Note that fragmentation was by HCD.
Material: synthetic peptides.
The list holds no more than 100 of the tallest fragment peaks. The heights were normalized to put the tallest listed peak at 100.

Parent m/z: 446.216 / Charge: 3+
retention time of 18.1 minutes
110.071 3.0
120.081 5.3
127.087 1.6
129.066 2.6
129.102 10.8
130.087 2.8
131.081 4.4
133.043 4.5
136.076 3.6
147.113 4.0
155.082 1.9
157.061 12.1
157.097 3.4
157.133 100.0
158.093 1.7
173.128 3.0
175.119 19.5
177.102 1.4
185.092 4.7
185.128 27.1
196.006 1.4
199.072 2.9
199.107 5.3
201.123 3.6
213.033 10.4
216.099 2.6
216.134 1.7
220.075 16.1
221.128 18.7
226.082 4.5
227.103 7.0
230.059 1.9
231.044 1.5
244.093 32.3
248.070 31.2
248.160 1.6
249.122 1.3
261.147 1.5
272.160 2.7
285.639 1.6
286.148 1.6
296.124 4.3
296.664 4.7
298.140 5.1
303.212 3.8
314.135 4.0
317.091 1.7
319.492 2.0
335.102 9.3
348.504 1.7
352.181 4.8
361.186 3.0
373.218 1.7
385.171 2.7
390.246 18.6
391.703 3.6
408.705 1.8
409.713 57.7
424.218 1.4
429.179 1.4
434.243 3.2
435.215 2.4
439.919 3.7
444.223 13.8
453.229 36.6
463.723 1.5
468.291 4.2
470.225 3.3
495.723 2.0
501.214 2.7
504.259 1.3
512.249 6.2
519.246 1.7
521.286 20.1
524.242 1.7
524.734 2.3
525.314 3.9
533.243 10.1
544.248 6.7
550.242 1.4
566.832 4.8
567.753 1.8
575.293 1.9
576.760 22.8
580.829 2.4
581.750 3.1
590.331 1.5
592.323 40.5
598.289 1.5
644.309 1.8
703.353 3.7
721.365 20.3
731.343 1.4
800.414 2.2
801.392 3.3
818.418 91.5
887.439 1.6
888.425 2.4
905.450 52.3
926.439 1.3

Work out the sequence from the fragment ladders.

For precursor m/z 446.216 and charge 3+: neutral mass 1335.626 Da.

y ions, from the C-terminus, starting at water plus a proton (19.018):
y1 175.119: +156.101 = R
y2 303.212: +128.093 = K
y3 390.246: +87.034 = S
y4 521.286: +131.040 = M
y5 592.323: +71.037 = A
y6 721.365: +129.042 = E
y7 818.418: +97.053 = P
y8 905.450: +87.032 = S
Taking the last y ion from MH+ leaves 431.18 = an open gap

b series, N-terminal end first, starting from the mass of a proton (1.007):
b2 185.128: +184.121 = a gap consistent with A + L/I
b3 272.160: +87.032 = S

b 272.160 plus y 905.450 differs from the neutral mass plus two protons by 160.03 = C(+57.02)

Result: [184.121 Da]SC(+57.02)SPEAMSKR, incomplete where a mass is shown.

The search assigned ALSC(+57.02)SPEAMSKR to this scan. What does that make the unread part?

AL accounts for the 184.121 gap (calc. 184.121).
Calculated mass 1335.628 Da; observed 1335.626 Da.

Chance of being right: 0.99
Peaks accounted for: 157.133 = a2; 818.418 = y7; 409.713 = y7++; 905.450 = y8; 592.323 = y5; 453.229 = y8++; 248.070 = int(SC(+57.02)); 185.128 = b2; 576.760 = y10++; 721.365 = y6; 521.286 = y4; 175.119 = y1; 390.246 = y3; 220.075 = int(SC(+57.02)-CO); 444.223 = y8-H2O++; 533.243 = y9++; 335.102 = int(SC(+57.02)S); 227.103 = int(PE); 199.107 = int(PE-CO); 298.140 = int(PEA); 352.181 = y6-H2O++; 185.092 = int(SP); 296.664 = y5++; 133.043 = C(cam) immonium; 296.124 = int(SPE-H2O); 314.135 = int(SPE); 303.212 = y2; 703.353 = y6-H2O; 201.123 = int(LS); 157.097 = int(SP-CO); 801.392 = y7-NH3; 173.128 = int(LS-CO); 361.186 = y6++; 272.160 = b3; 501.214 = b5-H2O; 385.171 = int(SPEA); 888.425 = y8-NH3; 524.734 = y9-NH3++; 800.414 = y7-H2O; 230.059 = int(SC(+57.02)-H2O); 575.293 = y5-NH3; 567.753 = y10-H2O++; 644.309 = int(PEAMSK); 317.091 = int(SC(+57.02)S-H2O); 524.242 = y9-H2O++; 158.093 = y1-NH3; 373.218 = y3-NH3; 216.134 = int(SK); 887.439 = y8-H2O; 261.147 = y4++; 429.179 = int(PEAM); 504.259 = y4-NH3